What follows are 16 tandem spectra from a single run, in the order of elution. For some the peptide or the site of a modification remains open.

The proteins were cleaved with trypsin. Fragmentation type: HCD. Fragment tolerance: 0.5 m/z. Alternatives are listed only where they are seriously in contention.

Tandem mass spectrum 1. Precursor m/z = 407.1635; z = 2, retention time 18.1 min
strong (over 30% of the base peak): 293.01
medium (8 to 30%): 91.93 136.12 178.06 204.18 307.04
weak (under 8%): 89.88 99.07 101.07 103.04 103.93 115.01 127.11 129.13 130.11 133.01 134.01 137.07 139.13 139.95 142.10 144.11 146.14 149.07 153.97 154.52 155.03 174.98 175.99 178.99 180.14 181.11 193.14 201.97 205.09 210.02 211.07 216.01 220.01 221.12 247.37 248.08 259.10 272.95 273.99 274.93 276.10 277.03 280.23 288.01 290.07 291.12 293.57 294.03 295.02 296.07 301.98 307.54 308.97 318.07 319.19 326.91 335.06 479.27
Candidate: unidentified

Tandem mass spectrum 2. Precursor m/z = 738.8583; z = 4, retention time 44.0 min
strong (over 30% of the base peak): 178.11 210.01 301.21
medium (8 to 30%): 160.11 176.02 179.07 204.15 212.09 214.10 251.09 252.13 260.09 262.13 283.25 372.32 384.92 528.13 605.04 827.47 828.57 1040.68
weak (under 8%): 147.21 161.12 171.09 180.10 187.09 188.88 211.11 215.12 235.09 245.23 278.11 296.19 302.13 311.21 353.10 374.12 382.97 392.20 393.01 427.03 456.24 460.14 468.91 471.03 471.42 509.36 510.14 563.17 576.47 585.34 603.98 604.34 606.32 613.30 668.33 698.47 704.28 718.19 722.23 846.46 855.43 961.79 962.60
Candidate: NHKEEM(cam)SQLTGQNSGDVNVEINVAPGK 0.20 / NHKEEMSQLTGQNSGD(cam)VNVEINVAPGK 0.10 / NHKEE(cam)MSQLTGQNSGDVNVEINVAPGK 0.05 / none of these 0.65
Ion assignments (top candidate): 147.21 (y1), 204.15 (y2), 235.09 (b2-NH3), 252.13 (b2), 283.25 (y3-H2O), 301.21 (y3), 372.32 (y4), 471.42 (y5), 509.36 (b4), 585.34 (y6), 698.47 (y7), 827.47 (y8), 828.57 (y8 isotope), 1040.68 (y10)

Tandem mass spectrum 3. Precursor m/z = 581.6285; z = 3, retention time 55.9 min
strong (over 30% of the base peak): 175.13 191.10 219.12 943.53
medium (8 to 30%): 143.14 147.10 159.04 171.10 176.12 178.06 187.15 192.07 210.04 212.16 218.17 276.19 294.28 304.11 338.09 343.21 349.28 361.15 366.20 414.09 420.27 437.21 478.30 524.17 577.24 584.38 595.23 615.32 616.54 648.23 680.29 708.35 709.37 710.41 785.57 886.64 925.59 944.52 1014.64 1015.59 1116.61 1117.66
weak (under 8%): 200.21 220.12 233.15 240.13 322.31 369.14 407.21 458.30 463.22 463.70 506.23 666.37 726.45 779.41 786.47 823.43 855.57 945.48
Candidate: LGLTNQDEQEHALFK 0.90
PTMs: none
Monoisotopic mass: 1741.8635 Da
Error: +0.1 ppm
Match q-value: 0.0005
Termini: one end was not made by the enzyme
Ion assignments: 143.14 (a2), 147.10 (y1), 171.10 (b2), 276.19 (y2-H2O), 294.28 (y2), 407.21 (y3), 437.21 (y7++), 478.30 (y4), 615.32 (y5), 680.29 (y11++), 726.45 (y6-H2O), 1116.61 (y9), 1117.66 (y9 isotope)

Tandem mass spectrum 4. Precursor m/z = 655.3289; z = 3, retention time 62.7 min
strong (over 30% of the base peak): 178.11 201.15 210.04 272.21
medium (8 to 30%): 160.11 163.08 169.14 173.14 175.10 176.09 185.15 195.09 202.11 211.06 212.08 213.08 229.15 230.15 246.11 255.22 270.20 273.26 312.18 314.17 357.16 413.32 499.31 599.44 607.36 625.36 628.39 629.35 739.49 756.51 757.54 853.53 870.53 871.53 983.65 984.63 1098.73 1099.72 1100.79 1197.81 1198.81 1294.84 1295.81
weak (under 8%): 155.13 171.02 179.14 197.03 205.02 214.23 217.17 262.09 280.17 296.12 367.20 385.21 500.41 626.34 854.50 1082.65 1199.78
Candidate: N(deam)LQPDTPVDINQENIPR 0.85 / none of these 0.15
PTMs: deamidation on N1
Monoisotopic mass: 1962.9647 Da
Error: +0.1 ppm
Ion assignments: 175.10 (y1), 201.15 (a2), 212.08 (b2-NH3), 229.15 (b2), 255.22 (y2-NH3), 272.21 (y2), 357.16 (b3), 367.20 (y3-H2O), 385.21 (y3), 499.31 (y4), 500.41 (y4 isotope), 599.44 (y10++), 628.39 (y5), 629.35 (y5 isotope), 739.49 (y6-NH3 or a7), 756.51 (y6), 757.54 (y6 isotope), 853.53 (y7-NH3), 870.53 (y7), 983.65 (y8), 984.63 (y8 isotope), 1098.73 (y9), 1099.72 (y9 isotope), 1197.81 (y10), 1294.84 (y11), 1295.81 (y11 isotope)

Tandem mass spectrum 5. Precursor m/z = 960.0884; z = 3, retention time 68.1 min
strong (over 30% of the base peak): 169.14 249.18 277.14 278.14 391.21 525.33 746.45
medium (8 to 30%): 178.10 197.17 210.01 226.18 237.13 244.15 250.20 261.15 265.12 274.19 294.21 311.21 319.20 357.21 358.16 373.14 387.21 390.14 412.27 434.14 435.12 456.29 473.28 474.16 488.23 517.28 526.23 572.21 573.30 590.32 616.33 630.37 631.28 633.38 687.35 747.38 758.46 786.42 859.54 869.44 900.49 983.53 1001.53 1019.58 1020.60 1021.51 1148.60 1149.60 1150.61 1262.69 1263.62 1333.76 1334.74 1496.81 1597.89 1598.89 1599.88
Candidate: IYNPVC(cam)GTDGVTYANEC(cam)LLC(cam)M(cam)ENK 0.25 / IYNPVC(cam)GTD(cam)GVTYANEC(cam)LLC(cam)MENK 0.05 / IYNPVC(cam)GTDGVTYANE(cam)C(cam)LLC(cam)MENK 0.05 / none of these 0.65
Ion assignments (top candidate): 244.15 (y2-NH3), 249.18 (a2), 261.15 (y2), 277.14 (b2), 373.14 (b3-H2O or y3-NH3), 390.14 (y3), 391.21 (b3), 488.23 (b4), 630.37 (b12-H2O++), 786.42 (b7-H2O)

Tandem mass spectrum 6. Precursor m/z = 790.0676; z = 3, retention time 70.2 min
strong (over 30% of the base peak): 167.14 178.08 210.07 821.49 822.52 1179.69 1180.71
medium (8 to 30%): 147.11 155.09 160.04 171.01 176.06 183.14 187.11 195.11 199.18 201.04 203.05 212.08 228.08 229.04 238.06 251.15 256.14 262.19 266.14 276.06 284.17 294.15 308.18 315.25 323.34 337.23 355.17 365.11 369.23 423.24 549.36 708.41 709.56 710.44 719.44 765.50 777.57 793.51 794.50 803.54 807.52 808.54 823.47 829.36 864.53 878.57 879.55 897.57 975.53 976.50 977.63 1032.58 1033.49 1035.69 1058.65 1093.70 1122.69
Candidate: AVGHLDDLPGTLSDLSDLH(cam)AHK 0.75 / none of these 0.25
Ion assignments: 147.11 (y1), 178.08 (y3++), 183.14 (b4++), 284.17 (y2), 337.23 (y3-H2O or a4), 549.36 (y4), 708.41 (b7), 709.56 (b7 isotope), 777.57 (y6), 793.51 (a8), 821.49 (b8), 822.52 (b8 isotope), 864.53 (y7), 975.53 (b10), 977.63 (y8), 1179.69 (y10), 1180.71 (y10 isotope)

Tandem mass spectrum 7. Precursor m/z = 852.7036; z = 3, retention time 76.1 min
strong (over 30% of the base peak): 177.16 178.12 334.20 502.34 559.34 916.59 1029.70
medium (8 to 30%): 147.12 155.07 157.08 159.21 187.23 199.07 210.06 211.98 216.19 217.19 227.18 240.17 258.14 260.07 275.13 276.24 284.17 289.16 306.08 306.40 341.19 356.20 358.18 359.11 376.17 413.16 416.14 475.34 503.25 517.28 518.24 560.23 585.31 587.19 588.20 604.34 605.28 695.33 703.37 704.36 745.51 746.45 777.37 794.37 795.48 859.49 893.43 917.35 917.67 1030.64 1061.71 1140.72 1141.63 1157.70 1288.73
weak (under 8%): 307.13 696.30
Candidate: (cam)-FEGSGC(cam)VVC(cam)NTMQLGNWGPEEK 0.55 / FE(cam)GSGC(cam)VVC(cam)NTMQLGNWGPEEK 0.10 / none of these 0.35
Ion assignments (top candidate): 147.12 (y1), 159.21 (imm W), 177.16 (a1), 276.24 (y2), 334.20 (b2), 502.34 (y4), 503.25 (y4 isotope), 517.28 (b5-H2O), 559.34 (y5), 560.23 (y5 isotope), 695.33 (b6), 696.30 (b6 isotope), 745.51 (y6), 746.45 (y6 isotope), 794.37 (b7), 795.48 (b7 isotope), 859.49 (y7), 893.43 (b8), 916.59 (y8), 1029.70 (y9), 1030.64 (y9 isotope), 1157.70 (y10), 1288.73 (y11)

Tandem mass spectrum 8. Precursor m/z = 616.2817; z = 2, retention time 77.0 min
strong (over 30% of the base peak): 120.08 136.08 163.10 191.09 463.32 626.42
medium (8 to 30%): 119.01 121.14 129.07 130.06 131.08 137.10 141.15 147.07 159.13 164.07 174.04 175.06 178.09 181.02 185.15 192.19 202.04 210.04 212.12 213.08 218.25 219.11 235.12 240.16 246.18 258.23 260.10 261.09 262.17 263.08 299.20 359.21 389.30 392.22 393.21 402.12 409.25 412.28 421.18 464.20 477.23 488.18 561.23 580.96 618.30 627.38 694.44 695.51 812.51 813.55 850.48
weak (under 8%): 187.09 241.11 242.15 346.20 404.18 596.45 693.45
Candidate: AGEETTSFFDK 0.25 / TC(cam)GTYTKNMR 0.20 / none of these 0.55
Ion assignments (top candidate): 120.08 (imm F), 129.07 (b2), 147.07 (y1), 240.16 (b3-H2O), 258.23 (b3), 262.17 (y2), 359.21 (a4), 392.22 (y3-NH3), 409.25 (y3), 488.18 (b5), 580.96 (y10++)

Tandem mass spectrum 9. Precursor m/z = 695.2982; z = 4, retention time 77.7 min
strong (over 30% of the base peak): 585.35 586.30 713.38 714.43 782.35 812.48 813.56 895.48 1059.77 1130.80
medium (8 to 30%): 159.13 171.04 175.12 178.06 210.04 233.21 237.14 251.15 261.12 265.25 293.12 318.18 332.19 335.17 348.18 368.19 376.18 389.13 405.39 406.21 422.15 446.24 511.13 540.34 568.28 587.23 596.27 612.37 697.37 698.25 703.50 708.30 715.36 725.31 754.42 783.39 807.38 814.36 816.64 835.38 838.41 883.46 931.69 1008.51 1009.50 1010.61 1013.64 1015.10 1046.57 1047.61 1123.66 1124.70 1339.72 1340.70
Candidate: (cam)-GNDDHWIIDTDYETYAVQYSC(cam)R 0.35 / GNDDH(cam)WIIDTDYETYAVQYSC(cam)R 0.25 / GND(cam)DHWIIDTDYETYAVQYSC(cam)R 0.05 / GNDD(cam)HWIIDTDYETYAVQYSC(cam)R 0.05 / none of these 0.30
Ion assignments (top candidate): 159.13 (imm W), 175.12 (y1), 318.18 (y2-NH3), 335.17 (y2), 422.15 (y3), 568.28 (y4-NH3 or a5), 585.35 (y4), 586.30 (y4 isotope), 596.27 (b5), 713.38 (y5), 714.43 (y5 isotope), 782.35 (b6), 783.39 (b6 isotope), 807.38 (b13-H2O++), 812.48 (y6), 813.56 (y6 isotope), 816.64 (b13++), 883.46 (y7), 895.48 (b7), 1008.51 (b8), 1009.50 (b8 isotope), 1046.57 (y8), 1047.61 (y8 isotope), 1123.66 (b9), 1339.72 (b11)

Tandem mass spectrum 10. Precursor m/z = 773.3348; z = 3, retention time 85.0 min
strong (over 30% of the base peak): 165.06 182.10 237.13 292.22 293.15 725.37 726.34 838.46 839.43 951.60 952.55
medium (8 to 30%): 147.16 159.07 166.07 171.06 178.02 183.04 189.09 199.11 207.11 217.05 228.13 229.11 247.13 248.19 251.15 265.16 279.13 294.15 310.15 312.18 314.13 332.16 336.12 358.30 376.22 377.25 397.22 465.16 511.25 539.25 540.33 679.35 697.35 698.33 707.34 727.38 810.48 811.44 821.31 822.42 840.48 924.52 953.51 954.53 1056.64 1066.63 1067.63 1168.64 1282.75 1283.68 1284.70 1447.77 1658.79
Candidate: GNDDHWIIDTDYETYAVQY 0.90
PTMs: none
Monoisotopic mass: 2316.9811 Da
Error: +0.6 ppm
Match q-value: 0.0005
Termini: one end was not made by the enzyme
Ion assignments: 159.07 (imm W), 182.10 (y1), 292.22 (y2-H2O), 293.15 (y2-NH3), 310.15 (y2), 511.25 (a5), 539.25 (b5), 540.33 (b5 isotope), 697.35 (a6), 707.34 (b6-H2O), 725.37 (b6), 821.31 (b7-NH3), 838.46 (b7 or b14++), 951.60 (b8), 1066.63 (b9), 1282.75 (b11)

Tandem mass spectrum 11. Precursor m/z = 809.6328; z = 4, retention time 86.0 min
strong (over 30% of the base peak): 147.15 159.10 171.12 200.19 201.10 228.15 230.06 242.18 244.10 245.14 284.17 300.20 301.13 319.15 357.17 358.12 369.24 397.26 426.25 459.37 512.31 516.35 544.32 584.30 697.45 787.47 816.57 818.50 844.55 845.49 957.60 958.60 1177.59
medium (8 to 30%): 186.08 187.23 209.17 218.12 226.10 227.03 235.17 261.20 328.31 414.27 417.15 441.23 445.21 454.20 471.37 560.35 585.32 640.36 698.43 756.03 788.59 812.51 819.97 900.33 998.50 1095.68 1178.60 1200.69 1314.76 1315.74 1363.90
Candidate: not identified

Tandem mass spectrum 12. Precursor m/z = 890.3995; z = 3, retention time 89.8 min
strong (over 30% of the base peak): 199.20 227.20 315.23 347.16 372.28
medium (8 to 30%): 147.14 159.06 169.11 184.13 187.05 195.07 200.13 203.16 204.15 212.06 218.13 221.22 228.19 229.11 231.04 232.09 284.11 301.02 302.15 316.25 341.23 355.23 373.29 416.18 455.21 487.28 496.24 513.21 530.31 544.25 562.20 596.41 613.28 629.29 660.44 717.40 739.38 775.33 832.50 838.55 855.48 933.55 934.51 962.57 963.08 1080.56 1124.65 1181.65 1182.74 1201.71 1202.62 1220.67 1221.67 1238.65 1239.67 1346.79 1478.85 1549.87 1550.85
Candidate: LLNNWDVC(cam)ADMVGTFTDTED(cam)PAK 0.60 / none of these 0.40
Ion assignments: 147.14 (y1), 159.06 (imm W), 199.20 (a2), 218.13 (y2), 227.20 (b2), 315.23 (y3), 341.23 (b3), 455.21 (b4), 487.28 (y4), 660.44 (y12-H2O++), 717.40 (y6), 739.38 (b6-NH3), 832.50 (y7), 855.48 (b7), 933.55 (y8), 934.51 (y8 isotope), 1080.56 (y9), 1181.65 (y10), 1182.74 (y10 isotope), 1201.71 (b10), 1238.65 (y11)

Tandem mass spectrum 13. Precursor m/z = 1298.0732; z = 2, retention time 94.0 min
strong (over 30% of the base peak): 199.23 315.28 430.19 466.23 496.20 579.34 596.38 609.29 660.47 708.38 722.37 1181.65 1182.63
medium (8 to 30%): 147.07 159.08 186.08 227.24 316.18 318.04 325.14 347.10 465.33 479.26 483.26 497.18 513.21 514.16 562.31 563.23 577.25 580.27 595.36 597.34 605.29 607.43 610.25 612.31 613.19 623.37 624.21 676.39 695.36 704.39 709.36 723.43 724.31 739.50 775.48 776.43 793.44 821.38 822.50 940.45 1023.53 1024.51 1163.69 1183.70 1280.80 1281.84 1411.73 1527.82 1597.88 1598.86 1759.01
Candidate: LLN(-nh3)NWDVC(cam)ADMVGTFTDTEDPAK 0.40 / LLNN(-nh3)WDVC(cam)ADMVGTFTDTEDPAK 0.35 / none of these 0.25
Ion assignments (top candidate): 147.07 (y1), 159.08 (imm W), 199.23 (a2), 227.24 (b2), 315.28 (y3), 430.19 (y4), 596.38 (a5), 607.43 (b5-NH3), 660.47 (y6), 722.37 (b6-NH3), 723.43 (b6-NH3 isotope), 739.50 (b6), 775.48 (y7), 821.38 (b7-NH3), 1023.53 (y9), 1163.69 (y11-H2O), 1181.65 (y11), 1280.80 (y12), 1281.84 (y12 isotope), 1411.73 (y13), 1597.88 (y15), 1598.86 (y15 isotope)

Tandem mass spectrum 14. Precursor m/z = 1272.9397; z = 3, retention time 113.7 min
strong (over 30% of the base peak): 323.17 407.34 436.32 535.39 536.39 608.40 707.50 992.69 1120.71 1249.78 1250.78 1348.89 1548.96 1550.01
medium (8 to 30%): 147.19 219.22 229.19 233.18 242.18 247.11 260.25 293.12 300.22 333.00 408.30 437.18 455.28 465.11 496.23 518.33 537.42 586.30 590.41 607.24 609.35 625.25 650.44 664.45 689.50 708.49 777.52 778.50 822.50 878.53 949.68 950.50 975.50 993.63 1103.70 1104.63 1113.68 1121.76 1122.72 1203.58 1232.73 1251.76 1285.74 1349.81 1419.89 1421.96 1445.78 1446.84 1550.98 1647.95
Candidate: ATPPQIVN(deam)GDQYC(cam)GDYELFVEAVEQNTLQEFLK 0.85 / ATPPQIVNGDQ(deam)YC(cam)GDYELFVEAVEQNTLQEFLK 0.05
PTMs: deamidation on N8 and carbamidomethylation on C13
Monoisotopic mass: 3815.7876 Da
Error: +2.5 ppm
Ion assignments (top candidate): 147.19 (y1), 242.18 (a3), 260.25 (y2), 333.00 (y5++), 407.34 (y3), 518.33 (y4-H2O), 536.39 (y4), 537.42 (y4 isotope), 590.41 (b6-H2O), 608.40 (b6), 609.35 (b6 isotope), 664.45 (y5), 689.50 (b7-H2O), 707.50 (b7), 708.49 (b7 isotope), 777.52 (y6), 778.50 (y6 isotope), 822.50 (b8), 878.53 (y7), 975.50 (y8-NH3), 992.69 (y8), 993.63 (y8 isotope), 1103.70 (y9-NH3), 1120.71 (y9), 1121.76 (y9 isotope), 1232.73 (y10-NH3), 1249.78 (y10), 1250.78 (y10 isotope), 1285.74 (b12), 1419.89 (y12), 1445.78 (b13), 1446.84 (b13 isotope), 1548.96 (y13), 1550.01 (y13 isotope), 1647.95 (y14)

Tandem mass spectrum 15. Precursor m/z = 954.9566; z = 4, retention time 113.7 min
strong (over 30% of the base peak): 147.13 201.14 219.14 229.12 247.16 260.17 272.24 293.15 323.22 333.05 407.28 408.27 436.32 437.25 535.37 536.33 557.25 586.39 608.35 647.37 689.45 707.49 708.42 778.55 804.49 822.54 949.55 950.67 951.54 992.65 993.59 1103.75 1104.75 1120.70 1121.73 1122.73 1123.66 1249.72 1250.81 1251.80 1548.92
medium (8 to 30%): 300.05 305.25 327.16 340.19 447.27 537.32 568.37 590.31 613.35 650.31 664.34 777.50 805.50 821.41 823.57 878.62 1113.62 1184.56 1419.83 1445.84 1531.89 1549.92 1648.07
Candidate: ATPPQIVNGDQYC(cam)GDYELFVEAVEQNTLQEFLK selected as M+1 0.45 / ATPPQIVN(deam)GDQYC(cam)GDYELFVEAVEQNTLQEFLK 0.30 / ATPPQIVNGDQ(deam)YC(cam)GDYELFVEAVEQNTLQEFLK 0.15 / none of these 0.10
Ion assignments (top candidate): 147.13 (y1), 260.17 (y2), 333.05 (y5++), 407.28 (y3), 590.31 (b6-H2O), 608.35 (b6), 664.34 (y5), 689.45 (b7-H2O), 707.49 (b7), 777.50 (y6), 821.41 (b8), 878.62 (y7 or b9), 950.67 (prec-H2O++++), 992.65 (y8), 1120.70 (y9), 1121.73 (y9 isotope), 1249.72 (y10), 1250.81 (y10 isotope), 1419.83 (y12), 1531.89 (y13-NH3), 1548.92 (y13), 1549.92 (y13 isotope), 1648.07 (y14)

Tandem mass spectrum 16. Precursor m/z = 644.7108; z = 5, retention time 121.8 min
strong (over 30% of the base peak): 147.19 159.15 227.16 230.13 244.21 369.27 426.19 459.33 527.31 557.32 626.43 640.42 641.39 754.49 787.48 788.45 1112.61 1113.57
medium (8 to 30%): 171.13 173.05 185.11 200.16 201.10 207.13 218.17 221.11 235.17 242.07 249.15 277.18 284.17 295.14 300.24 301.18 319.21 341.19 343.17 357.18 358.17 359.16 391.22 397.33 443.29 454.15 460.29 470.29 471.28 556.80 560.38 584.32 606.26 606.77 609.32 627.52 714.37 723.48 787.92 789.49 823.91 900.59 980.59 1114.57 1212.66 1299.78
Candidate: KDPEGLFLQDNIVAEFSVDENGHM(cam)SATAK 0.20 / KDPEGLFLQDNIVAEFSVDENGH(cam)MSATAK 0.10 / none of these 0.70
Ion assignments (top candidate): 147.19 (y1), 171.13 (b3++), 200.16 (y2-H2O), 218.17 (y2), 227.16 (b2-NH3), 244.21 (b2), 319.21 (y3), 341.19 (b3), 459.33 (y5-H2O), 470.29 (b4), 527.31 (b5), 609.32 (y11++), 640.42 (b6), 641.39 (b6 isotope), 787.48 (b7), 900.59 (b8)